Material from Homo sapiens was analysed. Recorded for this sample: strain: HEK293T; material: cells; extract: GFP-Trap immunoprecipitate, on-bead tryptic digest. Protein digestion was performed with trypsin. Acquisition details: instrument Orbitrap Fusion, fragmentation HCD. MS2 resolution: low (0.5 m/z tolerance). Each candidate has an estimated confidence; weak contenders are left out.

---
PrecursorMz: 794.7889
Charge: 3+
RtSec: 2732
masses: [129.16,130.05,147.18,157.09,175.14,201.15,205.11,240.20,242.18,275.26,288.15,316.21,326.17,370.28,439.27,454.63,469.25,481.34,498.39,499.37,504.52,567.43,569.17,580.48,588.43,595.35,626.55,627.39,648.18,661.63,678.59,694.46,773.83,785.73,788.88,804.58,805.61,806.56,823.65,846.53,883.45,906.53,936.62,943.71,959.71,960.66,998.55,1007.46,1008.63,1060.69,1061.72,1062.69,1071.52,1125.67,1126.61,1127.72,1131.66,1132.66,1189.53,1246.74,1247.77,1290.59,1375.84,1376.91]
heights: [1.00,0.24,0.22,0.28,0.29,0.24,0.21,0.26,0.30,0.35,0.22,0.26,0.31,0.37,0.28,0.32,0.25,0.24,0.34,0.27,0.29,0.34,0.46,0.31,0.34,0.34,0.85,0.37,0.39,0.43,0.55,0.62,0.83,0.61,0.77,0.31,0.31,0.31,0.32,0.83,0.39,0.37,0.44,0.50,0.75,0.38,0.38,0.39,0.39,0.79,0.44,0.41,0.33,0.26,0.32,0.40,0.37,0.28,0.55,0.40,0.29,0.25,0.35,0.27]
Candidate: KLQKPVEIAEDATLEETLVKK (0.99)
PTMs: none
Theoretical neutral mass: 2381.3417 Da
Intensity explained: 54%
Bonds covered: 17 of 20
Organism: Homo sapiens
Precursor neutral mass: 2381.345 Da
Stretches of unproven order: T17-V19
Peak identities: 147.18: y1, 275.26: y2, 588.43: y5, 846.53: y7, 959.71: y8, 1060.69: y9, 1131.66: y10, 1246.74: y11, 1375.84: y12, 1007.46: y18²⁺, 1071.52: y19²⁺, 1127.72: y20²⁺, 242.18: b2, 370.28: b3, 498.39: b4, 595.35: b5, 694.46: b6, 823.65: b7, 936.62: b8, 504.52: b9²⁺, 569.17: b10²⁺, 626.55: b11²⁺, 129.16: y1-H2O, 481.34: b4-NH3, 806.56: b7-NH3, 788.88: p-H2O³⁺, 960.66: y8 isotope, 1061.72: y9 isotope, 1132.66: y10 isotope, 1247.77: y11 isotope, 1376.91: y12 isotope